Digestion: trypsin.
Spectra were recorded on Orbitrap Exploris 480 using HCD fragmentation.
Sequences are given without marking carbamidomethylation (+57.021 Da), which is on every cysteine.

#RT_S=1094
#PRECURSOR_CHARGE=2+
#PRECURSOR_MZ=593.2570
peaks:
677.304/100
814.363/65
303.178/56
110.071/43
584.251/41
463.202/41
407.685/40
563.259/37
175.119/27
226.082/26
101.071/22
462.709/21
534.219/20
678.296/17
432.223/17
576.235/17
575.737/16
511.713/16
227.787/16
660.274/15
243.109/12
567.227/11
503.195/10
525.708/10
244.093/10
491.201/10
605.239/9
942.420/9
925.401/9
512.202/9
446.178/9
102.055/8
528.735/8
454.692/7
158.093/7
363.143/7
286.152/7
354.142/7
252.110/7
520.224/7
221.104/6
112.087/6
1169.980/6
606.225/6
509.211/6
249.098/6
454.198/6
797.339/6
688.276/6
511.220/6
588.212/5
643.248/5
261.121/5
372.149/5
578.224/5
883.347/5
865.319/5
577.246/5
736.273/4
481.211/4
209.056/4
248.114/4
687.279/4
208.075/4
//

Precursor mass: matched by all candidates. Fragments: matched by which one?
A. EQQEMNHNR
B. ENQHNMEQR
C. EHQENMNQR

Selected: B, ENQHNMEQR. The b and y ion matches total 2 for A, 12 for B and 4 for C.

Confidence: 99%
Fragment annotation: 175.119: y1, 303.178: y2, 432.223: y3, 563.259: y4, 677.304: y5, 814.363: y6, 407.685: y6^2, 942.420: y7, 528.735: y8^2, 244.093: b2, 372.149: b3, 509.211: b4, 158.093: y1-NH3, 286.152: y2-NH3, 660.274: y5-NH3, 797.339: y6-NH3, 925.401: y7-NH3, 462.709: y7-H2O^2, 463.202: y7-NH3^2, 520.224: y8-NH3^2, 226.082: b2-H2O, 354.142: b3-H2O, 491.201: b4-H2O, 605.239: b5-H2O, 606.225: b5-NH3, 865.319: b7-H2O, 102.055: a1, 584.251: precursor-H2O^2, 243.109: NQ internal, 252.110: HN internal, 503.195: NMEQ internal, 101.071: imm Q, 110.071: imm H, 112.087: imm R-NH3